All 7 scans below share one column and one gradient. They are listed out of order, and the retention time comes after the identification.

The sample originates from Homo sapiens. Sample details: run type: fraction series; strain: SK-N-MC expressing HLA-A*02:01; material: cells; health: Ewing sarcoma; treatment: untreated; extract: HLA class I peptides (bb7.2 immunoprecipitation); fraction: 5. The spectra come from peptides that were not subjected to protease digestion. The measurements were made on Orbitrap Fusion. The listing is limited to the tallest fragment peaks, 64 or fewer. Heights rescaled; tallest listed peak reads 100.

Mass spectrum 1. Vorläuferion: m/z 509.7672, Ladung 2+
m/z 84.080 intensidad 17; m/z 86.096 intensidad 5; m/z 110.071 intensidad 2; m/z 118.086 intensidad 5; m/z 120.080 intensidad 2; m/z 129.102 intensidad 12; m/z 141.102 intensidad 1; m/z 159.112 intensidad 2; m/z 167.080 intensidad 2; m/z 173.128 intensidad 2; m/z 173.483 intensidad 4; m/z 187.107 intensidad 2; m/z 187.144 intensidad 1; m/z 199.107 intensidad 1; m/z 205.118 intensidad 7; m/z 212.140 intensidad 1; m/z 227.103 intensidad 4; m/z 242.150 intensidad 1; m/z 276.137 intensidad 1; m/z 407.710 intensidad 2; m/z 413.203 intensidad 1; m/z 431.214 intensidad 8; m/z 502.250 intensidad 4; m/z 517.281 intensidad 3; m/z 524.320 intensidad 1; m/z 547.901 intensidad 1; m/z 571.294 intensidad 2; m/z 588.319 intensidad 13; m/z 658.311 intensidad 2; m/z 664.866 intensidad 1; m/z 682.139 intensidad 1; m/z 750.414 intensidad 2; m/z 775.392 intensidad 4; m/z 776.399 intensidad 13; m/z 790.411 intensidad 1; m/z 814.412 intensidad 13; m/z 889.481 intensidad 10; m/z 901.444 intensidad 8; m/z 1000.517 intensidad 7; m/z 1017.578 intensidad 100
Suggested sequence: KM[Oxidation]LQAPESV
Match confidence: 99%
Explained peaks:
ion	m/z
y1+	118.086
y2+	205.118
y4+	431.214
y5+	502.250
b2+	276.137
b4+	517.281
b5+	588.319
b7+	814.412
b7++	407.710
b8+	901.444
y2-H2O+	187.107
y4-H2O+	413.203
b2-CH4SO+	212.140
b5-CH4SO+	524.320
b5-NH3+	571.294
b7-CH4SO+	750.414
imm. K-NH3	84.080
imm. L/I	86.096
Retention time: 34.1 min

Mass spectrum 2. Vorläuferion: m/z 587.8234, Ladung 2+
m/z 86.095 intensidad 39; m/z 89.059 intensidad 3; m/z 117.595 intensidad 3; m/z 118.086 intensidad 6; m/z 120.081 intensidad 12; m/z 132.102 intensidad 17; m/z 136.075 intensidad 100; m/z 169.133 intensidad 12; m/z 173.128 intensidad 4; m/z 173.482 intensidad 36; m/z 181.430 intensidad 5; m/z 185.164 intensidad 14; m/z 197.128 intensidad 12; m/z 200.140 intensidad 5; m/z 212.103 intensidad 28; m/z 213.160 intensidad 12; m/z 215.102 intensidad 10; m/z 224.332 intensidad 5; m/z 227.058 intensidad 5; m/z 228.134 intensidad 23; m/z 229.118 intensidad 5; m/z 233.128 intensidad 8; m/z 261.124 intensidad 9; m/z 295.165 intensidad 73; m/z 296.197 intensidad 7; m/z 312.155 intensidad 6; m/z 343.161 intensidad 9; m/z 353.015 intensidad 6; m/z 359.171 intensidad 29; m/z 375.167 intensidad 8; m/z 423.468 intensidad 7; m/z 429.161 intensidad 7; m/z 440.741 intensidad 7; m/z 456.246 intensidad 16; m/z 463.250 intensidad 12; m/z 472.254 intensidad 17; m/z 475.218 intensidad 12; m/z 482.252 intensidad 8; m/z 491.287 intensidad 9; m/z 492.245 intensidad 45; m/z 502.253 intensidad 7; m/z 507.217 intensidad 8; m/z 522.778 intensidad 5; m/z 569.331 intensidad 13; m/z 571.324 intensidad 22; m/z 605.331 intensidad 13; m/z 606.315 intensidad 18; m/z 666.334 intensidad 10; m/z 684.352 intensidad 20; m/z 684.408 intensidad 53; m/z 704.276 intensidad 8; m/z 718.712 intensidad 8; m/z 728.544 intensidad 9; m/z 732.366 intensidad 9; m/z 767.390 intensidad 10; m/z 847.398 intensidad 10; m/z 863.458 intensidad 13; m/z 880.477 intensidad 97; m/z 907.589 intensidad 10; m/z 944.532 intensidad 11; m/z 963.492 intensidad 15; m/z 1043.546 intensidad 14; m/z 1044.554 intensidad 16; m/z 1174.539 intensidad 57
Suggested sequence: INIDIDPVYL
Match confidence: 99%
Explained peaks:
ion	m/z
y1+	132.102
y2+	295.165
y4+	491.287
y5+	606.315
b2+	228.134
b4+	456.246
b5+	569.331
b6+	684.352
b8+	880.477
b9+	1043.546
b8-NH3+	863.458
a2+	200.140
int(PV-CO)	169.133
int(PV)	197.128
int(ID)	229.118
int(DPV)	312.155
int(NID)	343.161
int(DPVY)	475.218
imm. L/I	86.095
imm. Y	136.075
b9+ 13C	1044.554
Probable second peptide in the scan: VLPNFLPYNV, charge 2, m/z 588.33; its peaks: y1+ 118.086, b2+ 213.160, y4+ 492.245, b5+ 571.324, y5+ 605.331, b6+ 684.408, y8+ 963.492
Retention time: 105.0 min

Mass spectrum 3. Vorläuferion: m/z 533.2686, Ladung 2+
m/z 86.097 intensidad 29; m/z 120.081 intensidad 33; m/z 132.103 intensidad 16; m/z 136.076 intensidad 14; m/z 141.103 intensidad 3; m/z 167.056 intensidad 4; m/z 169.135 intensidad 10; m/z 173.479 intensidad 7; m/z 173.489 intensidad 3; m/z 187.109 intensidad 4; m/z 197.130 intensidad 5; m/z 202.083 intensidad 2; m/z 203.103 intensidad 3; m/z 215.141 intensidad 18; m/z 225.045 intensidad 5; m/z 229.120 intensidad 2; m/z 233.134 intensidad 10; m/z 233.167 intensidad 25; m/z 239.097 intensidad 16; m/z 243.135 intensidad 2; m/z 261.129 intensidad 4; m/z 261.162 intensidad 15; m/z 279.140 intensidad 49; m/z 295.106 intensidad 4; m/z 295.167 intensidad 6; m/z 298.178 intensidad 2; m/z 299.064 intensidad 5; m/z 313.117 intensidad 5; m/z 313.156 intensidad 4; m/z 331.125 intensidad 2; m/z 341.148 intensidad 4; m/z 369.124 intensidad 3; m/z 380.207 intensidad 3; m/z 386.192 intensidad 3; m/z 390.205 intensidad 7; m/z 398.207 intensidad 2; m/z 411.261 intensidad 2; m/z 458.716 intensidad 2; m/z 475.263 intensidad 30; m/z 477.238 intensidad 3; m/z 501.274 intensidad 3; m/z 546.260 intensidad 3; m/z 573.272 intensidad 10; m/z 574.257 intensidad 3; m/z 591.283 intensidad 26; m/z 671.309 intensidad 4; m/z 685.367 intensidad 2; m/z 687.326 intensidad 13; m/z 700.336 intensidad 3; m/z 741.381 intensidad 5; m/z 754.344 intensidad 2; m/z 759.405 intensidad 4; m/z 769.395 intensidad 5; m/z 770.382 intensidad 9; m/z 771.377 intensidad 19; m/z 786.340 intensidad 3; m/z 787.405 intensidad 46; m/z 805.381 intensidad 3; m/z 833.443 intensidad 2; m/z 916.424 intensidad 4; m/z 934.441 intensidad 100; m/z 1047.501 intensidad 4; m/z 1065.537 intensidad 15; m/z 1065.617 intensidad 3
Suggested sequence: FLESNPVM[Oxidation]I
Match confidence: 99%
Explained peaks:
ion	m/z
y1+	132.103
y2+	279.140
y4+	475.263
y7+	805.381
b2+	261.162
b3+	390.205
b4+	477.238
b5+	591.283
b7+	787.405
b8+	934.441
y2-CH4SO+	215.141
y2-H2O+	261.129
y4-CH4SO+	411.261
y7-CH4SO+	741.381
b5-H2O+	573.272
b5-NH3+	574.257
b6-NH3+	671.309
b7-H2O+	769.395
b7-NH3+	770.382
b8-H2O+	916.424
a2+	233.167
a7+	759.405
precursor-CH4SO++	501.274
precursor+	1065.537
int(PV-CO)	169.135
int(PV)	197.130
int(SN)	202.083
int(LE)	243.135
int(ESN-H2O)	313.117
int(ESN)	331.125
int(SNPV)	398.207
imm. L/I	86.097
imm. F	120.081
Retention time: 79.1 min

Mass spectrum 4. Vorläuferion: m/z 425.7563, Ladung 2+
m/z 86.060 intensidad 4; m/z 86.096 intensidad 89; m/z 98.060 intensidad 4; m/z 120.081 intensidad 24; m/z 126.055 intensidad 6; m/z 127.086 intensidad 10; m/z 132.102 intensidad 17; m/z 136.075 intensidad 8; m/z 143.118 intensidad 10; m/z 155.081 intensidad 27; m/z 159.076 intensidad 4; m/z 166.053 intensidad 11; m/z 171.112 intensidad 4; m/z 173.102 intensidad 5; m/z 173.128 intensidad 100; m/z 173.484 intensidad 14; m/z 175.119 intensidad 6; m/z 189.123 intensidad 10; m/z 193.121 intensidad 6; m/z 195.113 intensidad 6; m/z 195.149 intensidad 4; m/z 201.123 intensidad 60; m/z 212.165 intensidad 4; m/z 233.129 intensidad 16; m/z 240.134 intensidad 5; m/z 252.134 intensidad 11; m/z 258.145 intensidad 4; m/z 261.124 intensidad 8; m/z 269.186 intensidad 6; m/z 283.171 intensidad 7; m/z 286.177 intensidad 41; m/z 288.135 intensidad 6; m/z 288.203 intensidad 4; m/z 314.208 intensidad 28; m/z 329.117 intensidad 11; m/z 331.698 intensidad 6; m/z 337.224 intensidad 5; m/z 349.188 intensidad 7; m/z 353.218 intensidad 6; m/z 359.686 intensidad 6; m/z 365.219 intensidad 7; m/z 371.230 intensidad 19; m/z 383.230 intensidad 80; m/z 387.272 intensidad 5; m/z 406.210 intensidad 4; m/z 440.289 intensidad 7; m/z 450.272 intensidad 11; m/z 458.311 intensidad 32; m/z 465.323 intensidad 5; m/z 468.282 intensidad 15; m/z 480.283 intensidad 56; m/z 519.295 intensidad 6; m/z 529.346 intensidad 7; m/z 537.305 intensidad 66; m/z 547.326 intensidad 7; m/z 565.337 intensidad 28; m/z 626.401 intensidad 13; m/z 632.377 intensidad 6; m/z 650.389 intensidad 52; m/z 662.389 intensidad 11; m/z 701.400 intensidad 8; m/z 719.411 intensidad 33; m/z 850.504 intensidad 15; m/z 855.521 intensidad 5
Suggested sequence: SLLGPPPGL
Match confidence: 99%
Explained peaks:
ion	m/z
y1+	132.102
y2+	189.123
y3+	286.177
y4+	383.230
y5+	480.283
y6+	537.305
y7+	650.389
b2+	201.123
b3+	314.208
b4+	371.230
b5+	468.282
b6+	565.337
b7+	662.389
b8+	719.411
y2-H2O+	171.112
y4-H2O+	365.219
b4-H2O+	353.218
b5-H2O+	450.272
b6-H2O+	547.326
b8-H2O+	701.400
a2+	173.128
a5+	440.289
precursor+	850.504
int(GP-CO)	127.086
int(GP)	155.081
int(PP)	195.113
int(GPP)	252.134
int(GPPP)	349.188
imm. L/I	86.096
Retention time: 87.4 min

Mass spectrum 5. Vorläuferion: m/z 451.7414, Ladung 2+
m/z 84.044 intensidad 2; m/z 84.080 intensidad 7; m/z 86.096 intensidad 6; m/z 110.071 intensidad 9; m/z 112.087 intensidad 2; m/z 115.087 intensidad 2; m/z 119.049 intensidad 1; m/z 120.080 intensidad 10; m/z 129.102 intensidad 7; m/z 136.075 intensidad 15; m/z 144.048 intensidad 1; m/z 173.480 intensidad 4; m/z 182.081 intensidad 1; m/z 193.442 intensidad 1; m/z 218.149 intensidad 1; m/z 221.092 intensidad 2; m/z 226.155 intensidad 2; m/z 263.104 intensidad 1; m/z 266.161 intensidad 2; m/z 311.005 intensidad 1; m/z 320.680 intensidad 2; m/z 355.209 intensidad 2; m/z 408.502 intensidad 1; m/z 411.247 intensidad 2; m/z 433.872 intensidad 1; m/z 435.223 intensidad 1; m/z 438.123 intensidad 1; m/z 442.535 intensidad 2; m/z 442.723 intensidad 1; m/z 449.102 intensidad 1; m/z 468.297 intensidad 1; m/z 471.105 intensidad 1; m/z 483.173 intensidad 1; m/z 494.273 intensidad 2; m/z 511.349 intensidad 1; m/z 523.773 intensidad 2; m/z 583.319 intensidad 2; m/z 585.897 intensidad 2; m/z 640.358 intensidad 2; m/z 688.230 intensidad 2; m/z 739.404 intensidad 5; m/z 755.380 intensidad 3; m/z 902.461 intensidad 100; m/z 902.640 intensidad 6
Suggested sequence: YGVDLHKA
Match confidence: 99%
Explained peaks:
ion	m/z
y2+	218.149
y3+	355.209
y4+	468.297
y5+	583.319
y7+	739.404
b2+	221.092
imm. K-NH3	84.080
imm. L/I	86.096
imm. H	110.071
imm. Y	136.075
Retention time: 33.6 min

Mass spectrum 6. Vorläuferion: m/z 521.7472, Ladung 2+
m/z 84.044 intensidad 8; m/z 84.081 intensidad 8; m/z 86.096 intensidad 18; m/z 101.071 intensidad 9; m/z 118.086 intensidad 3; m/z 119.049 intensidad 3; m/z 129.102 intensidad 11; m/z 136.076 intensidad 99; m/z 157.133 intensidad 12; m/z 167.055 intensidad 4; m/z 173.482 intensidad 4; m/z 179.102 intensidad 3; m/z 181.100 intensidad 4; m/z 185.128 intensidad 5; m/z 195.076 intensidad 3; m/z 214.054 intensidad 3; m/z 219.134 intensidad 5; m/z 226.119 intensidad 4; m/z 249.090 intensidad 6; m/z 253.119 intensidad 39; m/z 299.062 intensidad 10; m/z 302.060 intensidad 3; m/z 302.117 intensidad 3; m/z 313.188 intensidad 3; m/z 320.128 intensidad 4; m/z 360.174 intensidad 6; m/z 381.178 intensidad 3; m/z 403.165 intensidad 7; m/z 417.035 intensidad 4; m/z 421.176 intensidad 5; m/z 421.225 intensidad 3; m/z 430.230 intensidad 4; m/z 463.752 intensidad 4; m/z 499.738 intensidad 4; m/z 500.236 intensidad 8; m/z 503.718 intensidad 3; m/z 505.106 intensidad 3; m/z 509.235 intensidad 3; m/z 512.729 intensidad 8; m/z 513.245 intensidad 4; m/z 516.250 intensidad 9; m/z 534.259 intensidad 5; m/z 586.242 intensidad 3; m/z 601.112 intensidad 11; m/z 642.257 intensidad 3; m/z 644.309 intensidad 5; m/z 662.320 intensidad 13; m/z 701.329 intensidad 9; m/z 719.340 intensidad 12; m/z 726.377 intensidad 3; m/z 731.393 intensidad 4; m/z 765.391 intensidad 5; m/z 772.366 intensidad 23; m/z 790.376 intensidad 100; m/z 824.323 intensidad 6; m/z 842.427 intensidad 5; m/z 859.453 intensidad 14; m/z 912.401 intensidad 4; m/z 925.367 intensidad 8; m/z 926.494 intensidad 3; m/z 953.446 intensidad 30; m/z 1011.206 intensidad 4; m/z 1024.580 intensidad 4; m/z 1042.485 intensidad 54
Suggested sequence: TM[Oxidation]ATIQGAYA
Match confidence: 99%
Explained peaks:
ion	m/z
y2+	253.119
y4+	381.178
y5+	509.235
b2+	249.090
b3+	320.128
b4+	421.176
b5+	534.259
b6+	662.320
b7+	719.340
b8+	790.376
b9+	953.446
b3-H2O+	302.117
b4-H2O+	403.165
b5-H2O+	516.250
b6-H2O+	644.309
b7-H2O+	701.329
b8-CH4SO+	726.377
b8-H2O+	772.366
precursor+	1042.485
imm. Q-NH3	84.044
imm. L/I	86.096
imm. Q	101.071
imm. Y	136.076
Retention time: 44.8 min

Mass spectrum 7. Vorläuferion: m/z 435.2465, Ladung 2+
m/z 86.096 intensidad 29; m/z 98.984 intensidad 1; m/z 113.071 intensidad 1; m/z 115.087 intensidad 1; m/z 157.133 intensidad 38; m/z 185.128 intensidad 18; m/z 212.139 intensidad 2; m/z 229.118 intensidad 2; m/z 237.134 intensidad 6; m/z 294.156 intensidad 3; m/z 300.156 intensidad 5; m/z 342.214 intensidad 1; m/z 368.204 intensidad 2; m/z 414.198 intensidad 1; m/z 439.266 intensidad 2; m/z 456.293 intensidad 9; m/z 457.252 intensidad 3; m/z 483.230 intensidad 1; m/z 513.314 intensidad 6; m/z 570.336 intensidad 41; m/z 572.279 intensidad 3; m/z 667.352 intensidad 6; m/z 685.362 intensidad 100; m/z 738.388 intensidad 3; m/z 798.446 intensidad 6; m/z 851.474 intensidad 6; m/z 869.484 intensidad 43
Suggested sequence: ALDGGPRAL
Match confidence: 99%
Explained peaks:
ion	m/z
y4+	456.293
y5+	513.314
y6+	570.336
y7+	685.362
y8+	798.446
b2+	185.128
b3+	300.156
b5+	414.198
b7+	667.352
b8+	738.388
y3-NH3+	342.214
y4-NH3+	439.266
a2+	157.133
precursor+	869.484
int(LD)	229.118
int(GGPR)	368.204
imm. L/I	86.096
Retention time: 40.2 min